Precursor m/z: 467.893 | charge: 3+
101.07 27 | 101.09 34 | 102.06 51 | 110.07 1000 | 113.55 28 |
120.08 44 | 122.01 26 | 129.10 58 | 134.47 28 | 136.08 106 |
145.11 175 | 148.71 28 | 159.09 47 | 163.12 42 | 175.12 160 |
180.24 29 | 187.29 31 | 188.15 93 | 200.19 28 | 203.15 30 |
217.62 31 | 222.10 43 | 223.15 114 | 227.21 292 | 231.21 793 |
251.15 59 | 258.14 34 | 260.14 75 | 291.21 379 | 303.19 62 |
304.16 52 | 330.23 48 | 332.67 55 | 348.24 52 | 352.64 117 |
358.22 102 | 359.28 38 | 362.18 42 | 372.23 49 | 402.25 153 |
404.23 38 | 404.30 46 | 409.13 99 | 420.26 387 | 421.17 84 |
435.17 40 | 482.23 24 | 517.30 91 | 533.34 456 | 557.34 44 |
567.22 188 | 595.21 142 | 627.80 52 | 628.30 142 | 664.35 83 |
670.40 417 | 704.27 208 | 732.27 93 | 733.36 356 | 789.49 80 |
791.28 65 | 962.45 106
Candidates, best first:
1. (+144.10)-DC(+45.99)WHHIEK(+144.10)	very strong, 99%
PTMs: an iTRAQ 4-plex tag on the N-terminus, methylthio (MMTS) blocking on C2 and an iTRAQ 4-plex tag on K8
Chemical formula: C56[13C]6H92N16[15N]2O15S2
Backbone bonds with an ion: 7 of 7
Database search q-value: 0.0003
What each peak is:
101.07 27 [unassigned] | 101.09 34 [unassigned] | 102.06 51 [imm(E)] | 110.07 1000 [imm(H)] | 113.55 28 [unassigned] |
120.08 44 [unassigned] | 122.01 26 [unassigned] | 129.10 58 [unassigned] | 134.47 28 [unassigned] | 136.08 106 [unassigned] |
145.11 175 [whole tag] | 148.71 28 [unassigned] | 159.09 47 [imm(W)] | 163.12 42 [unassigned] | 175.12 160 [unassigned] |
180.24 29 [unassigned] | 187.29 31 [unassigned] | 188.15 93 [unassigned] | 200.19 28 [unassigned] | 203.15 30 [unassigned] |
217.62 31 [unassigned] | 222.10 43 [unassigned] | 223.15 114 [internal HI-CO] | 227.21 292 [unassigned] | 231.21 793 [unassigned] |
251.15 59 [internal HI] | 258.14 34 [unassigned] | 260.14 75 [b1] | 291.21 379 [y1] | 303.19 62 [unassigned] |
304.16 52 [unassigned] | 330.23 48 [unassigned] | 332.67 55 [unassigned] | 348.24 52 [unassigned] | 352.64 117 [unassigned] |
358.22 102 [unassigned] | 359.28 38 [unassigned] | 362.18 42 [unassigned] | 372.23 49 [unassigned] | 402.25 153 [y2-H2O] |
404.23 38 [y5^2] | 404.30 46 [unassigned] | 409.13 99 [b2] | 420.26 387 [y2] | 421.17 84 [unassigned] |
435.17 40 [b5^2] | 482.23 24 [unassigned] | 517.30 91 [unassigned] | 533.34 456 [y3] | 557.34 44 [unassigned] |
567.22 188 [a3] | 595.21 142 [b3] | 627.80 52 [unassigned] | 628.30 142 [unassigned] | 664.35 83 [unassigned] |
670.40 417 [y4] | 704.27 208 [a4] | 732.27 93 [b4] | 733.36 356 [unassigned] | 789.49 80 [unassigned] |
791.28 65 [unassigned] | 962.45 106 [unassigned]

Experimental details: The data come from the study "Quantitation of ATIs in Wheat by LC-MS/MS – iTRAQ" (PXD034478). The study covers Triticum aestivum and Triticum turgidum subsp. durum. Sample details: material: wholemeal flour (grain); extract: total extractable protein (50% 1-propanol, Tris-HCl, DTT), tryptic peptides; itraq mix: control cultivar (114, 116) and ATI-silenced line (115, 117). Peptides were produced with trypsin as the protease. Acquired on Q Exactive HF.